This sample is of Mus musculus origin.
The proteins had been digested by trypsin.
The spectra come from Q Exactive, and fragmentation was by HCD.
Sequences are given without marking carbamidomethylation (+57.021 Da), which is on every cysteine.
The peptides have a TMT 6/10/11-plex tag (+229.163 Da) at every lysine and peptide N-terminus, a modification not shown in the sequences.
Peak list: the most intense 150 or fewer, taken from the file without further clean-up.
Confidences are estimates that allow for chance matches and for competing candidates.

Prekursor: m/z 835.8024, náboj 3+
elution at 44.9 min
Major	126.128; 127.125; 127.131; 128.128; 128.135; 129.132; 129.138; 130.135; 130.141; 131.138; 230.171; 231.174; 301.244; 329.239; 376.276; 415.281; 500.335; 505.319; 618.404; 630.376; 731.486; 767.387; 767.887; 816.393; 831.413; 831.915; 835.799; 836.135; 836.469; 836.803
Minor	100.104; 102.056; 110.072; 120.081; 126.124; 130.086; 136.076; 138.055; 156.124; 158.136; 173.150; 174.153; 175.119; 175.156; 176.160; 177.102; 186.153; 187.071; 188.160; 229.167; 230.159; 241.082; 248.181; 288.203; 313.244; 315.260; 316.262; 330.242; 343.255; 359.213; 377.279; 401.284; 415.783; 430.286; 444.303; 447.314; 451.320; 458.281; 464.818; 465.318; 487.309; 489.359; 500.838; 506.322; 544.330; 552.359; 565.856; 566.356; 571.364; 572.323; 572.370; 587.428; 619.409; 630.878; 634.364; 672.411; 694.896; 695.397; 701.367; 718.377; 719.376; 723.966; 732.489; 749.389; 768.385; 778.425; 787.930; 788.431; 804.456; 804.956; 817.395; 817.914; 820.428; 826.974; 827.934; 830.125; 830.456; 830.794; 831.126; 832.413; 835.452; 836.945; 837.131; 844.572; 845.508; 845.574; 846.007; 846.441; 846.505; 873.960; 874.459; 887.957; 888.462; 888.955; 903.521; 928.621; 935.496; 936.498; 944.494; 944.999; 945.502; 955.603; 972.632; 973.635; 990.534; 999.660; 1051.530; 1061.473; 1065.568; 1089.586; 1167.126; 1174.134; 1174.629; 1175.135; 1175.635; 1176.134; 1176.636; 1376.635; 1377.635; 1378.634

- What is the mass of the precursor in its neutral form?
  First m/z − 1.00728, then × 3: 2504.385 Da.

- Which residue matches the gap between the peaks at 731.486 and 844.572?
  For a gap of 113.086, the match is leucine or isoleucine (L/I), with residue mass 113.084.

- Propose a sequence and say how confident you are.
  VENEDMNKDQILLEK
Confidence: almost certain

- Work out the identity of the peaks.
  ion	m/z
imm(E)	102.056
reporter	126.124
reporter	126.128
reporter	127.125
reporter	127.131
reporter	128.128
reporter	128.135
reporter	129.132
reporter	129.138
reporter	130.135
reporter	130.141
reporter	131.138
cleaved tag	230.171
cleaved tag isotope	231.174
a1	301.244
b1	329.239
b1 isotope	330.242
y1	376.276
y1 isotope	377.279
a2	430.286
b2	458.281
y2-H2O	487.309
y2	505.319
y2 isotope	506.322
y7++	544.330
b3	572.323
y3	618.404
y3 isotope	619.409
b4	701.367
int DMNK	718.377
int DMNK isotope	719.376
y4	731.486
y4 isotope	732.489
b9++	767.387
b9++ isotope	767.887
b9++ 2nd isotope	768.385
b5	816.393
b5 isotope	817.395
prec-NH3+++	830.125
prec-NH3+++ isotope	830.456
prec-NH3+++ 2nd isotope	830.794
prec-NH3+++ 3rd isotope	831.126
b10++	831.413
b10++ isotope	831.915
b10++ 2nd isotope	832.413
prec+++	835.799
prec+++ isotope	836.135
prec+++ 2nd isotope	836.469
prec+++ 3rd isotope	836.803
y5	844.572
y10++	845.508
y5 isotope	845.574
y10++ isotope	846.007
y10++ 2nd isotope	846.505
b11++	887.957
b11++ isotope	888.462
b12-H2O++	935.496
b12++	944.494
b12++ isotope	944.999
b12++ 2nd isotope	945.502
y6-NH3	955.603
y6	972.632
y6 isotope	973.635
b7	1061.473
b14++	1065.568

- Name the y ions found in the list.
  y1, y2, y3, y4, y5, y6, y7 and y10.

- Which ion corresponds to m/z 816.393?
  The ion b5 gives the peak at m/z 816.393; it corresponds to the first 5 residues (VENED), charge 1+.

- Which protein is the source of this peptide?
  Septin-2 (Septin2, P42208), residues 311 to 325.

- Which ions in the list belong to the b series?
  b1, b2, b3, b4, b5, b7, b9, b10, b11, b12 and b14.